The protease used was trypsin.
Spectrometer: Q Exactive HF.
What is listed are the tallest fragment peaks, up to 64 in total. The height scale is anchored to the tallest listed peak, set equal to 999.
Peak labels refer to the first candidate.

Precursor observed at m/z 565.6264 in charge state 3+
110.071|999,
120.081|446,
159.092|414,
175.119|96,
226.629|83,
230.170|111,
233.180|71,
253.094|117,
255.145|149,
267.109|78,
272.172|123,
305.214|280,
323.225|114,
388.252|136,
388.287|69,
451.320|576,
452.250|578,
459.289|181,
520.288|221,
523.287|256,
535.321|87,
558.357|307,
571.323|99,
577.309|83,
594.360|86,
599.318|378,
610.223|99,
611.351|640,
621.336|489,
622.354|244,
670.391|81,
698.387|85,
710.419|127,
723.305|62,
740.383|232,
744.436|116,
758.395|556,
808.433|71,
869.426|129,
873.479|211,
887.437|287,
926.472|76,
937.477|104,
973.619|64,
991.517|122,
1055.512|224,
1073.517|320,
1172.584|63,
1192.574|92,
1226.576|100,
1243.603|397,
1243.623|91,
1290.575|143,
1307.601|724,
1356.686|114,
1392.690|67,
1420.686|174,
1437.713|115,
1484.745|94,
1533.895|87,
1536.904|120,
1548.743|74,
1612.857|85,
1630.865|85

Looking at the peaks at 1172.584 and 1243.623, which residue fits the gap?
The distance between the peaks is 71.039, which fits the residue mass of alanine (A), 71.037.

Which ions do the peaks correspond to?
175.119: y1, 272.172: y2, 520.288: y4, 621.336: y5, 758.395: y6, 887.437: y7, 1073.517: y8, 1172.584: y9, 1243.623: y10, 452.250: b1, 523.287: b2, 622.354: b3, 808.433: b4, 937.477: b5, 255.145: y2-NH3, 740.383: y6-H2O, 869.426: y7-H2O, 1055.512: y8-H2O, 459.289: b2-CH4SO, 558.357: b3-CH4SO, 744.436: b4-CH4SO, 873.479: b5-CH4SO, 594.360: a3, 267.109: int EH, 110.071: imm(H), 120.081: imm(F), 159.092: imm(W), 305.214: whole tag

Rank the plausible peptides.
[TMTpro]-M[Oxidation]AVWEHTFTPR
Chance of being right: 99%

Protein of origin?
Nck-associated protein 1 (Nckap1, P55161), residues 695 to 705.

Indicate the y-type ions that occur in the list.
y1, y2, y4, y5, y6, y7, y8, y9 and y10.

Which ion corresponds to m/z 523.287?
You are looking at b2 at m/z 523.287, which corresponds to the first 2 residues (MA), charge 1+.

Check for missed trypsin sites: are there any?
The peptide contains none.